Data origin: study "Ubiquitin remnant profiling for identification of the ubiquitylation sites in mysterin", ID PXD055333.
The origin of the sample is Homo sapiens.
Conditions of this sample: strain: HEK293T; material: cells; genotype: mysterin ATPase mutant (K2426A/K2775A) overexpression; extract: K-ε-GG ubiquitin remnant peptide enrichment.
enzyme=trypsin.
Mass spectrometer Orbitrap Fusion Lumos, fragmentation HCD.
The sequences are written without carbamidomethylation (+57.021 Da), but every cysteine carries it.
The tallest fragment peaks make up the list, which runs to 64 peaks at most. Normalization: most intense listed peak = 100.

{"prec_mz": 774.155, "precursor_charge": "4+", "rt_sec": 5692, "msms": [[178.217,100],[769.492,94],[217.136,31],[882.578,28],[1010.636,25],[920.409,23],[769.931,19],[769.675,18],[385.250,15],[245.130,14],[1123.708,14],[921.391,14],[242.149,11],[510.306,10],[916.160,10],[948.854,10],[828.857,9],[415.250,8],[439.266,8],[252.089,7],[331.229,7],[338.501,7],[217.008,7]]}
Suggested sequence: MLQDDDDTVHLPFEGGSLLQIPVK(gg)ALK 0.90
Mods: a diglycine remnant of ubiquitin on K24
Elemental formula: C137H221N35O44S
Share of listed intensity explained: 57%
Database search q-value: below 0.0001
Protein: Sodium bicarbonate cotransporter 3 (SLC4A7, Q9Y6M7)
Protein positions: 1160-1186
Peak assignments:
217.136: a2
242.149: int(LQ)
245.130: b2
331.229: y3
385.250: y6++
439.266: int(PVK(gg))
769.492: y6
828.857: b14++
882.578: y7
920.409: b17-H2O++
1010.636: y8
1123.708: y9